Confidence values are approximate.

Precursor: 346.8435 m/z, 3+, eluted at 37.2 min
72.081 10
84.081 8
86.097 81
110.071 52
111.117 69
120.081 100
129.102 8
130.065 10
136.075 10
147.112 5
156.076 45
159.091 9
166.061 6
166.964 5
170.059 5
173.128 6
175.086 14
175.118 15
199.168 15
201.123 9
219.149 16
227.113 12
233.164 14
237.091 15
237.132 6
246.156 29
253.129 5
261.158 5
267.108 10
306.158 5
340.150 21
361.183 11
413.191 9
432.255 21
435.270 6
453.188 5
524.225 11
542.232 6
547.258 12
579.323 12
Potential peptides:
#1 LFVHEWAH, firm, 99%
Precursor mass error: +0.4 ppm; Explained intensity: 56%; Backbone bonds with an ion: 6 of 7; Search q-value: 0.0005; Protein match: Calcium-activated chloride channel regulator 4 (CLCA4, Q14CN2); Protein positions: 152-159
Annotation:
72.081 10 immonium V
84.081 8 none
86.097 81 immonium L/I
110.071 52 immonium H
111.117 69 none
120.081 100 immonium F
129.102 8 none
130.065 10 none
136.075 10 none
147.112 5 none
156.076 45 y1
159.091 9 immonium W
166.061 6 none
166.964 5 none
170.059 5 none
173.128 6 none
175.086 14 none
175.118 15 none
199.168 15 none
201.123 9 none
219.149 16 none
227.113 12 y2
233.164 14 a2
237.091 15 none
237.132 6 int VH
246.156 29 none
253.129 5 none
261.158 5 b2
267.108 10 int HE
306.158 5 none
340.150 21 y5^2
361.183 11 none
413.191 9 y3
432.255 21 none
435.270 6 none
453.188 5 int HEW
524.225 11 y4-18
542.232 6 y4
547.258 12 none
579.323 12 none

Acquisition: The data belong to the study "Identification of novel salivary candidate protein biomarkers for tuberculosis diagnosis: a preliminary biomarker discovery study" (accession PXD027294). The sample derives from Homo sapiens. Salivary proteins methanol/chloroform precipitated, FASP trypsin digestion, C18 desalting; nanoLC C18 (60 min 6-40% acetonitrile gradient) on Q Exactive Orbitrap, top-10 data-dependent acquisition, positive mode. Experimental condition: material: saliva. The enzyme used for digestion was trypsin. Instrument: Q Exactive, HCD.